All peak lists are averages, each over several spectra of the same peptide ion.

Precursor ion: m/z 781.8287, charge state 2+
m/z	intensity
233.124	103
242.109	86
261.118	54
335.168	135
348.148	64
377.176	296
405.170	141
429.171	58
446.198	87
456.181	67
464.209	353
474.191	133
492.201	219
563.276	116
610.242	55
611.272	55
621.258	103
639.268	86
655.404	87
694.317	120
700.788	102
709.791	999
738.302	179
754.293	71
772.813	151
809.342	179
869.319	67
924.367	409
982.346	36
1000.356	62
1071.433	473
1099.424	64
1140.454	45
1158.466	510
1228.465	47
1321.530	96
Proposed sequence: SGPYSFDDMVEMGK
Posterior probability: 99%
Mods: none; Stretches of unproven order: M12-K14
Peak identities:
233.124	103	int. PY-28
242.109	86	b3
261.118	54	int. PY
335.168	135	y3
348.148	64	int. PYS
377.176	296	a4
405.170	141	b4
429.171	58	?
446.198	87	y4-18
456.181	67	?
464.209	353	y4
474.191	133	b5-18
492.201	219	b5
563.276	116	y5
610.242	55	int. PYSFD
611.272	55	a6
621.258	103	b6-18
639.268	86	b6
655.404	87	?
694.317	120	y6
700.788	102	y12-18^2
709.791	999	y12^2
738.302	179	y13^2
754.293	71	b7
772.813	151	p-18^2
809.342	179	y7
869.319	67	b8
924.367	409	y8
982.346	36	b9-18
1000.356	62	b9
1071.433	473	y9
1099.424	64	b10
1140.454	45	y10-18
1158.466	510	y10
1228.465	47	b11
1321.530	96	y11

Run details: The sample comes from Zea mays. Fragmentation = CID.